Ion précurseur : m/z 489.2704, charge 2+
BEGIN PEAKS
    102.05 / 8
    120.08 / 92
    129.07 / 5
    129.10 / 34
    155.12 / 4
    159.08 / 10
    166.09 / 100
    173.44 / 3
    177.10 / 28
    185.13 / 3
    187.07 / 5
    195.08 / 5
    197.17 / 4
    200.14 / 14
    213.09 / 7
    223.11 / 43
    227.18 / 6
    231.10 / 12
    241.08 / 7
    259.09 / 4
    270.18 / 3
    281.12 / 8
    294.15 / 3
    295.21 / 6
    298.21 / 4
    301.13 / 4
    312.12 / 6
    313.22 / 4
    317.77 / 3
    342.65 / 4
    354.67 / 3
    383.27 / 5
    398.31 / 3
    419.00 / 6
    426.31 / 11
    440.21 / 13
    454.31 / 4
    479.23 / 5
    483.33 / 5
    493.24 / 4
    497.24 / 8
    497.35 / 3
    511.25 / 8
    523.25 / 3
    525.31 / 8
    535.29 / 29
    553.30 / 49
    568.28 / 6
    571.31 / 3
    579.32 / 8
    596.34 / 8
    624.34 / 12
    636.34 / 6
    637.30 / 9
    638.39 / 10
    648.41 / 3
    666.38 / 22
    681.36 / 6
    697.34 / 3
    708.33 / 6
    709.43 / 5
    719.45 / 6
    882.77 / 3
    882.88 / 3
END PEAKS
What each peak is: 120.08 is F immonium, 129.07 is int AG, 166.09 is y1, 185.13 is int LA, 200.14 is int AK, 223.11 is y2, 227.18 is int LL, 231.10 is a2, 241.08 is b2-H2O, 259.09 is b2, 294.15 is y3, 298.21 is int LLA, 312.12 is b3-H2O, 313.22 is int AKL, 426.31 is int AKLL, 440.21 is b4-H2O, 553.30 is b5-H2O, 571.31 is b5, 648.41 is y6, 666.38 is b6-H2O, 719.45 is y7
Possible peptides:
#1 EEAKLLAGF | 99%
Modified residues: none | Chemical formula: C45H72N10O14 | Monoisotopic mass: 976.5229 Da | Error: +3.4 ppm | Intensity explained: 56% | Cleavages seen: 6 of 8 | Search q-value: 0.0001 | Protein match: Kelch-like protein 7 (KLHL7, Q8IXQ5) | Taxon: Homo sapiens | Observed mass: 976.526 Da | Order not fixed by the main ion series: K4-L5

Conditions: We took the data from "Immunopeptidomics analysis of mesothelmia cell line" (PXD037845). The sample material stems from Homo sapiens. The analysis was done without digesting the sample with a protease. What were the spectra measured on? Orbitrap Fusion.